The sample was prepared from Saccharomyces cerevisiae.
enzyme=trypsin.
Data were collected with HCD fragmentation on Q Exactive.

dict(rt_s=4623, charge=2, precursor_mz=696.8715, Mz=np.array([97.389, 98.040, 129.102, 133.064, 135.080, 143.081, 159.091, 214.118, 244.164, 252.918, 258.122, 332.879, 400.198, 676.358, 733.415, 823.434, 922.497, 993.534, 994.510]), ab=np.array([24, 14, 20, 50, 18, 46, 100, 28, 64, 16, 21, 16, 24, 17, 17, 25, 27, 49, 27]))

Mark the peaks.
y2 +PK = 244.164; y6 = 676.358; y7 +F = 823.434; y8 +V = 922.497; y9 +A = 993.534; b2 +AA = 143.081; b3 +A = 214.118; b4 +W = 400.198; y1-H2O = 129.102; int(AW) = 258.122; imm W = 159.091

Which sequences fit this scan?
AAAWAVFFGDIPK
Chance of being right: 99%